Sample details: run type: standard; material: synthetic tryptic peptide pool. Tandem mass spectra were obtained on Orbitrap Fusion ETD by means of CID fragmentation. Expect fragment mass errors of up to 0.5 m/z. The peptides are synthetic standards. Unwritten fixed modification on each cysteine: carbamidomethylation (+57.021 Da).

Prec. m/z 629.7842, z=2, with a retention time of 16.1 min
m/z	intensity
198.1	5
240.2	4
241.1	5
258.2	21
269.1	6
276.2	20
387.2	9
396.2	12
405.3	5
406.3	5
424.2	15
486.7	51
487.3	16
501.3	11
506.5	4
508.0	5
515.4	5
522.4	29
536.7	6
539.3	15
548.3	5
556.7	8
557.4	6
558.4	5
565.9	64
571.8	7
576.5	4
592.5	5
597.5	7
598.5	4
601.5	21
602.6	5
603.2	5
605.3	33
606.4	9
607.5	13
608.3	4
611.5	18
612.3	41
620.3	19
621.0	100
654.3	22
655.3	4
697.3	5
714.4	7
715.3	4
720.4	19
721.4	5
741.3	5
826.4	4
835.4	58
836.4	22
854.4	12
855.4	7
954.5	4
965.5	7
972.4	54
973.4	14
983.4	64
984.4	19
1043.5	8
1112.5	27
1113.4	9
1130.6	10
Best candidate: GASAHDDSLEEK (confidence 99%)
Backbone bonds with an ion: 11 of 11; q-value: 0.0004; Neutral mass: 1257.554 Da; Order taken from the database: none
Marked peaks: precursor-H2O++ = 621.0, y10++ = 565.9, b10+ = 983.4, y7+ = 835.4, y8+ = 972.4, y8++ = 486.7, y5+ = 605.3, y9++ = 522.4, b11+ = 1112.5, b7+ = 654.3, y2-H2O+ = 258.2, y11++ = 601.5, y2+ = 276.2, b10+ 13C = 984.4, y6+ = 720.4, b6+ = 539.3, b5+ = 424.2, y8+ 13C = 973.4, b9+ = 854.4, a5+ = 396.2, y4-NH3+ = 501.3, y10+ = 1130.6, y5+ 13C = 606.4, b11+ 13C = 1113.4, y3-H2O+ = 387.2, b11++ or y10-H2O++ = 556.7, y9+ = 1043.5, b9+ 13C = 855.4, b10-H2O+ = 965.5, b4-H2O+ = 269.1, y6+ 13C = 721.4, b5-H2O+ = 406.3, b8+ = 741.3, b3-H2O+ = 198.1, y3+ = 405.3, a9+ = 826.4, b7+ 13C = 655.3, y8-H2O+ = 954.5